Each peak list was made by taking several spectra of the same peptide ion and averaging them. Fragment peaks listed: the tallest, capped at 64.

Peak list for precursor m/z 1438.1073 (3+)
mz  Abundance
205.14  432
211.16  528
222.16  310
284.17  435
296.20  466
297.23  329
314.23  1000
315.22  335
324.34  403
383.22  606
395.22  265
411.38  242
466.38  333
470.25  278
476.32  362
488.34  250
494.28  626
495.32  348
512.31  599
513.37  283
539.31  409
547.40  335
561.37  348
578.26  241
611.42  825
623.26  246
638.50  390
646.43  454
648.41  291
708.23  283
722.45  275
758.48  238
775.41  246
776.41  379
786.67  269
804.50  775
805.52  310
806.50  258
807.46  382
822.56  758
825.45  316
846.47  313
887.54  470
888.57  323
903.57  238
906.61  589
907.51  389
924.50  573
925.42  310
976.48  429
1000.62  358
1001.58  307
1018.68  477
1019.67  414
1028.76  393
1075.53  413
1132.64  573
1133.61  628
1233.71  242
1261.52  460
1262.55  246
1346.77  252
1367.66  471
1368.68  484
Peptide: GKQPGEVEVPVIGGHSGVTILPLLSQVPGVSFTEQEVADLTK [90%]
Molecular formula: C193H315N49O62
Matched intensity: 29%
Protein: Malate dehydrogenase (mdh, P61889)
Order not shown by the fragments: G1-Q3, G5-E8, P10-I12, G13-S16, G17-V27, P28-V30, S31-F32, T33-E34, D39-K42
Peaks accounted for: 314.23 -> b3; 1133.61 -> y10; 924.50 -> b9; 1368.68 -> y12 isotope; 1367.66 -> y12; 296.20 -> b3-H2O; 646.43 -> y6; 807.46 -> b8-H2O; 476.32 -> y4; 547.40 -> y5; 825.45 -> b8; 925.42 -> b9 isotope; 786.67 -> b16(2+); 1346.77 -> b27(2+); 775.41 -> y7; 411.38 -> b4; 1233.71 -> b12; 903.57 -> y8; 758.48 -> y7-NH3

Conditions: Sampled organism(s): Escherichia coli. Fragmentation mode: HCD. Fragments were measured at unit resolution, so match them within 0.5 m/z.